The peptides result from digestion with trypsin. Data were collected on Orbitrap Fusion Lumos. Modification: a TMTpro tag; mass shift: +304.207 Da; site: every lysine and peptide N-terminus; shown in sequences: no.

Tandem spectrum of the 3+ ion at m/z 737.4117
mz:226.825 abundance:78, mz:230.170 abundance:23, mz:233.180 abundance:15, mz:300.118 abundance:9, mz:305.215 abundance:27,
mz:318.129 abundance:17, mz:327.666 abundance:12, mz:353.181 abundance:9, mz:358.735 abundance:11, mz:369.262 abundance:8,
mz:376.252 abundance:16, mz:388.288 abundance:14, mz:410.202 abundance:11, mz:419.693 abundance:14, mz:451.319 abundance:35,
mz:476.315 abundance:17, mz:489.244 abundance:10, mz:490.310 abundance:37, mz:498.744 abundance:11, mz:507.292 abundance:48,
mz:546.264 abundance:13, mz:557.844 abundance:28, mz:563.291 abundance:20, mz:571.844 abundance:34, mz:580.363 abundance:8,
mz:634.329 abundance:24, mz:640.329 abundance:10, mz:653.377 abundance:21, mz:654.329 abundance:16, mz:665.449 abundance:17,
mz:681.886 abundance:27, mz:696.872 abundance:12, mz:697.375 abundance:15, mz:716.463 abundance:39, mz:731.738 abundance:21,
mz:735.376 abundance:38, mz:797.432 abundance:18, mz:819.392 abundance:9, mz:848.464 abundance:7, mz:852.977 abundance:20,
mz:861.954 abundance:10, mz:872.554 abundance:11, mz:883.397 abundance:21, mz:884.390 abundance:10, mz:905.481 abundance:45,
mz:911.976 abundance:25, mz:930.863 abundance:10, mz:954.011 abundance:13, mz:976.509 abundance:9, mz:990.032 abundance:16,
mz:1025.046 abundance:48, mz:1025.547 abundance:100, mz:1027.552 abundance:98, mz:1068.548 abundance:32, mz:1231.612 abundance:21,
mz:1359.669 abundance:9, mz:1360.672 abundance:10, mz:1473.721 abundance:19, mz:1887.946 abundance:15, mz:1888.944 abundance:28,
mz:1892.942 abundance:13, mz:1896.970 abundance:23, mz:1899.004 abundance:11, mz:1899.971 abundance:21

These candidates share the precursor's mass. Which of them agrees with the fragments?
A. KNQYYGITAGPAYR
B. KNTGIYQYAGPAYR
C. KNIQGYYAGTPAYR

Candidate A, KNQYYGITAGPAYR. The number of matched b and y ions is 15 for A, 6 for B and 5 for C.

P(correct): 99%
Interpreted peaks: {"whole tag": 305.215, "b1++": 369.262, "y4-NH3": 489.244, "b3++": 490.310, "y5-NH3": 546.264, "y5": 563.291, "b4++": 571.844, "y6": 634.329, "b5++": 653.377, "b6++": 681.886, "precursor-NH3+++": 731.738, "y7": 735.376, "y8": 848.464, "b10++": 852.977, "y9": 905.481, "y10": 1068.548, "y11": 1231.612, "y12": 1359.669, "y12 isotope": 1360.672, "y13": 1473.721}